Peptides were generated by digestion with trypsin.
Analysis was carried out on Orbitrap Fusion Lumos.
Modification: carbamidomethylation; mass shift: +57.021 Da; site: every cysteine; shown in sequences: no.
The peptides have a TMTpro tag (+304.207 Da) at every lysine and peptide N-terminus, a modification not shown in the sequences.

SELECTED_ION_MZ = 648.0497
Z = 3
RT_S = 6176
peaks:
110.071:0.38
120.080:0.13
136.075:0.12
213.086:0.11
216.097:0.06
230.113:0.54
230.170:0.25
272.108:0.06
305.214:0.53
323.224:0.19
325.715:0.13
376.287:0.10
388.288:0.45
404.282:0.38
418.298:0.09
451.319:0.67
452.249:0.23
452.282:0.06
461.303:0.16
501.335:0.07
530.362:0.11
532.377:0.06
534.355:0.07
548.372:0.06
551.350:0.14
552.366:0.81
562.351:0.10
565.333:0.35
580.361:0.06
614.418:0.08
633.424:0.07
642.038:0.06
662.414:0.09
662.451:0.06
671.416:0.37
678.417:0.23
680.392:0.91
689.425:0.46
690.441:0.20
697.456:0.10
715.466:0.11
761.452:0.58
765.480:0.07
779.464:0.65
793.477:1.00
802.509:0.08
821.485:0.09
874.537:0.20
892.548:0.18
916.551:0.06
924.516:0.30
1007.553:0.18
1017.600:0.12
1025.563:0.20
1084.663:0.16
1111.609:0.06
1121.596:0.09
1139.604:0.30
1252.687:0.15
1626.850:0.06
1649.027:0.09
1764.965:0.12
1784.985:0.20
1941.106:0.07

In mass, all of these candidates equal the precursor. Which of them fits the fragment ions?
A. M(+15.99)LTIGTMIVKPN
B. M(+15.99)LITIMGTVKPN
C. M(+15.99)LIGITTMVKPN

Answer: B
Compare the matched b and y ions: 5 for A, 7 for B and 5 for C.

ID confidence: high, 95%
Peaks accounted for:
| m/z | ion |
|---|---|
| 213.086 | y2-NH3 |
| 230.113 | y2 |
| 305.214 | whole tag |
| 452.249 | b1 |
| 501.335 | b2-CH4SO |
| 565.333 | b2 |
| 614.418 | b3-CH4SO |
| 633.424 | internal TVK |
| 662.414 | y3 |
| 678.417 | b3 |
| 690.441 | internal GTVK |
| 715.466 | b4-CH4SO |
| 761.452 | b4-H2O |
| 779.464 | b4 |
| 874.537 | b5-H2O |
| 892.548 | b5 |
| 1649.027 | b10-CH4SO |
Likely also present: VFELMTNLHTK (3+, m/z 647.71): y1 451.319, b2 551.350, y2 552.366, b3 680.392, y3 689.425, b4 793.477, y4 802.509, y5 916.551, b5 924.516, y6 1017.600, b6 1025.563, b7 1139.604, b8 1252.687